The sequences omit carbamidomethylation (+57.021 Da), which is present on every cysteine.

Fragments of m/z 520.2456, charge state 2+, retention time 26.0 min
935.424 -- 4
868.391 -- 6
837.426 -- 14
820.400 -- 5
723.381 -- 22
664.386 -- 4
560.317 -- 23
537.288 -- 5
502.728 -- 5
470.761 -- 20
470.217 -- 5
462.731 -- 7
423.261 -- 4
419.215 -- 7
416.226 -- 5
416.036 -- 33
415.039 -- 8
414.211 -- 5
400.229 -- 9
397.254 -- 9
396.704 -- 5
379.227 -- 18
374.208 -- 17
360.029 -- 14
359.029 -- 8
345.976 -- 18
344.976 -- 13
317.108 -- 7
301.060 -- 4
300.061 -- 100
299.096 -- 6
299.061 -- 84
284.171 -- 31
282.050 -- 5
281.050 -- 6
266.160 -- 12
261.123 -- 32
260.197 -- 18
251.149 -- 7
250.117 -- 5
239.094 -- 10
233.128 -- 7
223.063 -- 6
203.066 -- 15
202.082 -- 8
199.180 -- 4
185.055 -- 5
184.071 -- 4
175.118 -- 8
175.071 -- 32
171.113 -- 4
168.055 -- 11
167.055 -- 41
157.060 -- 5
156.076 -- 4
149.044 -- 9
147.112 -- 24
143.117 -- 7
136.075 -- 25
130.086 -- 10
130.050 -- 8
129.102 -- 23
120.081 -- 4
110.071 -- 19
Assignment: DSNYYIHK (0.99)
PTMs: none
Chemical formula: C47H66N12O15
Precursor error: -0.4 ppm
Share of listed intensity explained: 33%
Bond coverage: 7 of 7
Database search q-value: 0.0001
Organism: Marchantia polymorpha
Neutral mass: 1038.477 Da
Fragment ions: y1 +K (147.112), y2 +H (284.171), y3 +I (397.254), y4 +Y (560.317), y5 +Y (723.381), y6 +N (837.426), y6++ (419.215), y7++ +S (462.731), b2 +DS (203.066), b3 +N (317.108), y1-H2O (129.102), y1-NH3 (130.086), y2-H2O (266.160), y6-NH3 (820.400), b2-H2O (185.055), b3-H2O (299.096), a2 (175.071), internal YIH (414.211), imm. H (110.071), imm. Y (136.075)

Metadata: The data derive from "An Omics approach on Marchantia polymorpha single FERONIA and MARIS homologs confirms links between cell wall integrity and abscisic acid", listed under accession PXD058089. Organism of origin: Marchantia polymorpha. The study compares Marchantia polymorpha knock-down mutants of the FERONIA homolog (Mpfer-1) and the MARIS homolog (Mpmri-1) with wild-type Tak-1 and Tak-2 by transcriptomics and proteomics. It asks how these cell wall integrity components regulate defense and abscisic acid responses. Sample conditions: run type: fraction series; material: thallus with rhizoids; pooled conditions: Tak-1, Tak-2, Mpfer-1, Mpmri-1; extract: strong cation exchange fractionation; fraction: SCX fraction 7. The peptides result from digestion with trypsin. Mass spectrometer Q Exactive Plus, fragmentation HCD.